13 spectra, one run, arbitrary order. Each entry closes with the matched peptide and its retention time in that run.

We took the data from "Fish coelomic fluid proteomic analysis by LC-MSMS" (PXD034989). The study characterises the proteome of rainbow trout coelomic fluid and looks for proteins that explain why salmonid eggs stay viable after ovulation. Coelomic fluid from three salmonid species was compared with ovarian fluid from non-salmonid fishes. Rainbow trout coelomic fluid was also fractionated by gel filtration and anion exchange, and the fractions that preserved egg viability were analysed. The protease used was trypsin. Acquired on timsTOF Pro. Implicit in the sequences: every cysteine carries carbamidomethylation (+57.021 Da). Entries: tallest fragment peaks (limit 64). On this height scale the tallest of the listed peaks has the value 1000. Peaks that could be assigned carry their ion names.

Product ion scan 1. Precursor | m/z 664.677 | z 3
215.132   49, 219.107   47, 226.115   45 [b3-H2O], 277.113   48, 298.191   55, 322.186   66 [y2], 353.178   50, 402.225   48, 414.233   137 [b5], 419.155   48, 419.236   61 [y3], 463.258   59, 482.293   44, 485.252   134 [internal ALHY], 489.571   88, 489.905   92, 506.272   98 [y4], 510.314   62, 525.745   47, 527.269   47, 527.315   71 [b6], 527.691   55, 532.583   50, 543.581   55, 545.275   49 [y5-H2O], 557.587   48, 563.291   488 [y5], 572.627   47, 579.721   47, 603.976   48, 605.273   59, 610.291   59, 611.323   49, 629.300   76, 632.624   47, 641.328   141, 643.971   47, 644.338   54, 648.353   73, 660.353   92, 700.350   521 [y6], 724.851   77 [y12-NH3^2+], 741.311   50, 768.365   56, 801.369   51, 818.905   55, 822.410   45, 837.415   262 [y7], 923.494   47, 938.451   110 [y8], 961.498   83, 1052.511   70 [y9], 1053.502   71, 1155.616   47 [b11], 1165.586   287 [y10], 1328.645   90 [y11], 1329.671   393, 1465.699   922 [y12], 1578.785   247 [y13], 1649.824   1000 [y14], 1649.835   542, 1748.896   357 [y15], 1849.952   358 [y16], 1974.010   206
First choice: AATVALHYLNTHHGSPFR
Confidence: 99%
Recorded at 41.6 min

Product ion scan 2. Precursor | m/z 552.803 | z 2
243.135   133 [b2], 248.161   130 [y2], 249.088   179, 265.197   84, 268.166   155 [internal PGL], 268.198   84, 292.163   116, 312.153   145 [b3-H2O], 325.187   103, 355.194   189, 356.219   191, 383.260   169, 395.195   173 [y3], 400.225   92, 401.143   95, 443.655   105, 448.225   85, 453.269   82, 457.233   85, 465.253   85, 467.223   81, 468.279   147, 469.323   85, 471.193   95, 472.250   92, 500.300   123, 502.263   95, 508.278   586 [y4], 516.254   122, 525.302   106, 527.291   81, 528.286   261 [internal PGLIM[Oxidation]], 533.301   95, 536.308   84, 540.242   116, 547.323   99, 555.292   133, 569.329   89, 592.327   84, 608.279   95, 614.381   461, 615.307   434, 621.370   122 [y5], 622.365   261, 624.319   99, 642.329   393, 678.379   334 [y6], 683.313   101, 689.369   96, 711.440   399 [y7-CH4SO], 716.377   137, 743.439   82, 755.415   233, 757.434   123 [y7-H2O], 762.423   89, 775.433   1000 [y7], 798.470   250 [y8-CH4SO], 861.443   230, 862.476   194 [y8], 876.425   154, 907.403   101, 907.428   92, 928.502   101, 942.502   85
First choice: LESPGLIM[Oxidation]TK
Confidence: 99%
Recorded at 35.8 min

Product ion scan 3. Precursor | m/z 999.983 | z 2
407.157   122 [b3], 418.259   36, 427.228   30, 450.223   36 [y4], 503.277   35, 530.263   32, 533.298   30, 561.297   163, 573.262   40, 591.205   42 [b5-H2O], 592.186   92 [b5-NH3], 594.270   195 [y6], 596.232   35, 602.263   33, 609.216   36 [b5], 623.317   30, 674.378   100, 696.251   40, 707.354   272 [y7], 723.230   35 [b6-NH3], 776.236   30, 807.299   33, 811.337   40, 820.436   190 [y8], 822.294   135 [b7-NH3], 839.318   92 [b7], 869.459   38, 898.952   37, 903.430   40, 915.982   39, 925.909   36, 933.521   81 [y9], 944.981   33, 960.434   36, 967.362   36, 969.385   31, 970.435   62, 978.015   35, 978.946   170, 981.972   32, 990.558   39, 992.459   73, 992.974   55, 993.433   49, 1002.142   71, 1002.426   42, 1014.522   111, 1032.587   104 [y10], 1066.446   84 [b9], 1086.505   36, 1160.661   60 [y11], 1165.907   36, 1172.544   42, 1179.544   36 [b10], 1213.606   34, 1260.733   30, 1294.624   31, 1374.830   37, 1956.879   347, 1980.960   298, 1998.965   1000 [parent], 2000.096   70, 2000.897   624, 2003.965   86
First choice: QDYSDMVQVILIGSSSEK
Confidence: 99%
Recorded at 84.4 min

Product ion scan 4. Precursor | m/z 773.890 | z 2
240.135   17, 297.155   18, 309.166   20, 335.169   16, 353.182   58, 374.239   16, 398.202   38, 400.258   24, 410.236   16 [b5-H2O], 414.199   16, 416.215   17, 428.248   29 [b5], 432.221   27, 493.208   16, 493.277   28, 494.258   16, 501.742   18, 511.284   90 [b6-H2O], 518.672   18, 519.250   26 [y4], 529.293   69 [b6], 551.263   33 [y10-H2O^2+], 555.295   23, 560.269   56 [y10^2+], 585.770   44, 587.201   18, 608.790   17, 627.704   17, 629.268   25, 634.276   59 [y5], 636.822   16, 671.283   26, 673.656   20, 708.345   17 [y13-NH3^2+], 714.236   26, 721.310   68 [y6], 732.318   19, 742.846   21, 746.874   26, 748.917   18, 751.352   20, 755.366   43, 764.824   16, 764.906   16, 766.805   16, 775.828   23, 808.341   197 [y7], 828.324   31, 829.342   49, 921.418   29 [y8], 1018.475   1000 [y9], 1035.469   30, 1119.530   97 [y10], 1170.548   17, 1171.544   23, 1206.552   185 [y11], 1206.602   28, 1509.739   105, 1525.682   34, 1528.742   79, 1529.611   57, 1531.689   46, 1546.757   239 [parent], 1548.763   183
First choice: GGILSTPLSSDENTR
Confidence: 99%
Recorded at 49.4 min

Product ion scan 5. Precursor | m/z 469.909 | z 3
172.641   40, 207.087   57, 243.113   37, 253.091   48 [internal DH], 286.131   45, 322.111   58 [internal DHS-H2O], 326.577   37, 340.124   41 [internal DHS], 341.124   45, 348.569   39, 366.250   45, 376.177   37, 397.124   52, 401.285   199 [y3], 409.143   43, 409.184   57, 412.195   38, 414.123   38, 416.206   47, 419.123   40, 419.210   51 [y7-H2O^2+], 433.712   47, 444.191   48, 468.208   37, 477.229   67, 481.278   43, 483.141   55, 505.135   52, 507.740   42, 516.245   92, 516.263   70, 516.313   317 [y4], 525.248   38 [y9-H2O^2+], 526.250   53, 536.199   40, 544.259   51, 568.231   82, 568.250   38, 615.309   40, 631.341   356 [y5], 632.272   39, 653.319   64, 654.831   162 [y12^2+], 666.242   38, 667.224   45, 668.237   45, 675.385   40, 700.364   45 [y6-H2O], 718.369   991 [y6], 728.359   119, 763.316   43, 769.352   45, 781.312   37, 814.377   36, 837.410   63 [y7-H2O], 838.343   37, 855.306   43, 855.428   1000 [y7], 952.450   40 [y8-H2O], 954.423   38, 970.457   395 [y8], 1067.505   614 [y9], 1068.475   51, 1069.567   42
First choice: VAGLPDHSDDLIR
Confidence: 99%
Recorded at 44.0 min

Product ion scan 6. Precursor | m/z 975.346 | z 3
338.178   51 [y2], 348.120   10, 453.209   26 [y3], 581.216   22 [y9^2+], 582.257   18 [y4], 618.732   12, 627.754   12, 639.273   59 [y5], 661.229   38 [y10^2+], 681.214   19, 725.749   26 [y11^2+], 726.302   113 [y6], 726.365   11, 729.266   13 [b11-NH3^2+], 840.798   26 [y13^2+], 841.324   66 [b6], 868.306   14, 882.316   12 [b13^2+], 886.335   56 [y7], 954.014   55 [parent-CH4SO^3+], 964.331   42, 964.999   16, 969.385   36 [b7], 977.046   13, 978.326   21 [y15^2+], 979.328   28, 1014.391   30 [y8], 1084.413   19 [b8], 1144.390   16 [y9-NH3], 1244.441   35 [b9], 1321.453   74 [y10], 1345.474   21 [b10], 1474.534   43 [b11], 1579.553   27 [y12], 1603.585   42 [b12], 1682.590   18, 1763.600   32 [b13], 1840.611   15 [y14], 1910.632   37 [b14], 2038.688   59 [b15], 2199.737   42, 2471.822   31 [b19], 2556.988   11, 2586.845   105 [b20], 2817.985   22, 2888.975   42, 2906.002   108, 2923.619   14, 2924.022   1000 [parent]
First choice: WEHCDIQDCTEECM[Oxidation]QCSGEDYR
Confidence: 99%
Recorded at 36.1 min

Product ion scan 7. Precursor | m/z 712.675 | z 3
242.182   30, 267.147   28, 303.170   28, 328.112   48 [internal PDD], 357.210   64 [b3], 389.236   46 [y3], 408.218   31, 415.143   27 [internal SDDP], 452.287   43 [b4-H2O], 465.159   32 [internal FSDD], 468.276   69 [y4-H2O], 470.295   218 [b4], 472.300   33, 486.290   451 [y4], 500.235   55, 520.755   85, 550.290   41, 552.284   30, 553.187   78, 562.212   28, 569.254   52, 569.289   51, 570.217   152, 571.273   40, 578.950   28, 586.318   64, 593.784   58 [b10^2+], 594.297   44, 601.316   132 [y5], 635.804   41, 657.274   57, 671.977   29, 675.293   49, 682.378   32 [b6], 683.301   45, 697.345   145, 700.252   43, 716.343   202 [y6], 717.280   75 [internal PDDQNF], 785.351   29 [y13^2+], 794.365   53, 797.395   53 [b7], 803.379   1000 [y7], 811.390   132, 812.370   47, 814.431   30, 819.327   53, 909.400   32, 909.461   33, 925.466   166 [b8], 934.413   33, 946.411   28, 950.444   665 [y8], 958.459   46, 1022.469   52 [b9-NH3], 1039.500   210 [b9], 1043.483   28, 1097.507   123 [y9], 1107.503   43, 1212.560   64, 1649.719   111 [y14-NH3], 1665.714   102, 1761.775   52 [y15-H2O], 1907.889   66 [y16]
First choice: DIKIPDDQNFFSDDPLEK
Confidence: 99%
Recorded at 78.2 min

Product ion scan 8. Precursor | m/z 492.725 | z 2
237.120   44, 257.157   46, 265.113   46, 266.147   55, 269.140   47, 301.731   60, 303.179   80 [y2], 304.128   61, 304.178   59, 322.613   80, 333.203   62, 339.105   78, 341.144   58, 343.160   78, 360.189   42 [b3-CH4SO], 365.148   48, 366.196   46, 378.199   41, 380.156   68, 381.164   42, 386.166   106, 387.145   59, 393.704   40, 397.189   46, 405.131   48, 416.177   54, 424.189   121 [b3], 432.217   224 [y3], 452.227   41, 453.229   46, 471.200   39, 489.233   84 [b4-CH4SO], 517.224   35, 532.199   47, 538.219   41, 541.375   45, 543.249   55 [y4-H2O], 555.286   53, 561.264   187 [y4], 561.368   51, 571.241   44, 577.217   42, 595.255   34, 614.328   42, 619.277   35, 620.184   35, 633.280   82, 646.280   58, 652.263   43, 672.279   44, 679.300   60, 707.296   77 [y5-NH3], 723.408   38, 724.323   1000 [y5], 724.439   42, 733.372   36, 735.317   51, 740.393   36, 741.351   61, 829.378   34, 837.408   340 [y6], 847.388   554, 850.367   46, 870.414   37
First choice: M[Oxidation]LYEEQR
Confidence: 99%
Recorded at 7.1 min

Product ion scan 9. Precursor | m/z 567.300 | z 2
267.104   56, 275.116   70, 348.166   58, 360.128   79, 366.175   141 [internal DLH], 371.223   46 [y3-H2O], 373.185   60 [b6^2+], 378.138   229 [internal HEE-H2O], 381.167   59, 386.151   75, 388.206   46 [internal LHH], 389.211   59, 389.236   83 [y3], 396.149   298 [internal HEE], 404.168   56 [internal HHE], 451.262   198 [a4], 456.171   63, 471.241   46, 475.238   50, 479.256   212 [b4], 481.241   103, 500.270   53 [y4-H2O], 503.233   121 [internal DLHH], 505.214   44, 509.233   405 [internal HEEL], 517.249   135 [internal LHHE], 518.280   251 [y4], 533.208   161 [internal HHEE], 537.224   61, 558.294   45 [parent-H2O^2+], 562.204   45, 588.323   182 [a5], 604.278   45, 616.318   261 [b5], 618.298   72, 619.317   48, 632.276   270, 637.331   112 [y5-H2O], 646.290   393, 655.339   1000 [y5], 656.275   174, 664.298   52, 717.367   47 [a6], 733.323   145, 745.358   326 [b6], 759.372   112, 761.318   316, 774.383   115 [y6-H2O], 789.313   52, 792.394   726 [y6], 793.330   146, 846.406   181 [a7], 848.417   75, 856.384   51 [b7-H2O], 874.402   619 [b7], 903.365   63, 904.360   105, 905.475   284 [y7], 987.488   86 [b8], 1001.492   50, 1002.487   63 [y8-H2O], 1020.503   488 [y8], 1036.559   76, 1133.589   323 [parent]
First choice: IDLHHEELK
Confidence: 99%
Recorded at 16.8 min

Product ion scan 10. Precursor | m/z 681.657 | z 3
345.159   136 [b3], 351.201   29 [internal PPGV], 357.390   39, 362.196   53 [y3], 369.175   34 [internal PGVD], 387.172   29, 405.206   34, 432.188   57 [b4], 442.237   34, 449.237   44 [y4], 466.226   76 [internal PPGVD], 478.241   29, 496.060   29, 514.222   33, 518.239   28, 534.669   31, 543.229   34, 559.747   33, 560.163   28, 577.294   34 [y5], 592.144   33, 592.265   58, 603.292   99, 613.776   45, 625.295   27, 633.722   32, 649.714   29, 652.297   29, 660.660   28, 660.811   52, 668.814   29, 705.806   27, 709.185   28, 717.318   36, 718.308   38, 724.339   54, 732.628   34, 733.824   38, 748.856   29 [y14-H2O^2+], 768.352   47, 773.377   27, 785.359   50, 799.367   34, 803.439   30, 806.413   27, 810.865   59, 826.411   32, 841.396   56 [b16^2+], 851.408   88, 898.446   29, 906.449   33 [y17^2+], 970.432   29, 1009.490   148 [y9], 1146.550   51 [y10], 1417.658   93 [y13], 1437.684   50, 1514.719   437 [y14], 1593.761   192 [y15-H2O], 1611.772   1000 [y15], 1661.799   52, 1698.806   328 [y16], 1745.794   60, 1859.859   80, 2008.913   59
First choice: CALSPPGVDHPSTFQSSQK
Confidence: 99%
Recorded at 38.1 min

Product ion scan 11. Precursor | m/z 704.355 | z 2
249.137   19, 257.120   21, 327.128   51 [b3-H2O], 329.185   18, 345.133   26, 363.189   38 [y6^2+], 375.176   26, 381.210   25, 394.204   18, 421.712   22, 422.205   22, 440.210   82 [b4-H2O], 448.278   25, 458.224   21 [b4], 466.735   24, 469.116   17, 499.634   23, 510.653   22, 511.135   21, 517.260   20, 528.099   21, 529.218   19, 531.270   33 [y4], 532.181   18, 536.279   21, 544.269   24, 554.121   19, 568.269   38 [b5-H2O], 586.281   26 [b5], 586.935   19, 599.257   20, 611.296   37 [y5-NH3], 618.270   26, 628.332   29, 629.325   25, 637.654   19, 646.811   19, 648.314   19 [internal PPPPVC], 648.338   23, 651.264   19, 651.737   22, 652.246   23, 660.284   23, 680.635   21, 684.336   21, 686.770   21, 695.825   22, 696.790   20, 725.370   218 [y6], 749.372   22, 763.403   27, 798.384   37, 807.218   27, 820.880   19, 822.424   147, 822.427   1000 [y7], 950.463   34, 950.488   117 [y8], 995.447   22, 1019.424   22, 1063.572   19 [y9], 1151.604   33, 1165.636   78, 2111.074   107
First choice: EQSLQPPPPVCR
Confidence: 99%
Recorded at 33.7 min

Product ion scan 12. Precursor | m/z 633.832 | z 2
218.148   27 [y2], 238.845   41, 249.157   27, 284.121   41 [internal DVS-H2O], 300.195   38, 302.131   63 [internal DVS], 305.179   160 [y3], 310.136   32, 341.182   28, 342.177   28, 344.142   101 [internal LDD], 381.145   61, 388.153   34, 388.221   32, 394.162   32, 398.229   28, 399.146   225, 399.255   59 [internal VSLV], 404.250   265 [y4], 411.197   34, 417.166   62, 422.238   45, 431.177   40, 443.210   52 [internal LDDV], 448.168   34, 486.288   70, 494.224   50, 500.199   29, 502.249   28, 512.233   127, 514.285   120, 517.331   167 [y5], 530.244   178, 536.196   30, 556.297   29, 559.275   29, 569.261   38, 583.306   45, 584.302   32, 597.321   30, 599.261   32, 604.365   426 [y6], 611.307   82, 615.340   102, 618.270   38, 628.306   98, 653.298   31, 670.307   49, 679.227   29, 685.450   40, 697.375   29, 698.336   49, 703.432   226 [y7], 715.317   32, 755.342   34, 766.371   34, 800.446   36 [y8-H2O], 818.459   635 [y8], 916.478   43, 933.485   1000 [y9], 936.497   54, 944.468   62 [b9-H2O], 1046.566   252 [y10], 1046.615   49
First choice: GYLDDVSLVSAK
Confidence: 99%
Recorded at 62.6 min

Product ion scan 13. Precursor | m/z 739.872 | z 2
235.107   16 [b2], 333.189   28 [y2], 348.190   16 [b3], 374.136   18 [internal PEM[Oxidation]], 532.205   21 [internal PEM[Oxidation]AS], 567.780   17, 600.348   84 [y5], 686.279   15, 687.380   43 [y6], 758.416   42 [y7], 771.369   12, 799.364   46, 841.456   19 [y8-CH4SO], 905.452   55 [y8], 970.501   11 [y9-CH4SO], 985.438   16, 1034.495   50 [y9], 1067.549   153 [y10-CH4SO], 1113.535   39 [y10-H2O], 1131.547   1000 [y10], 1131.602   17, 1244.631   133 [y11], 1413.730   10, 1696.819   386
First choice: YAIPEM[Oxidation]ASPGIWK
Confidence: 99%
Recorded at 60.7 min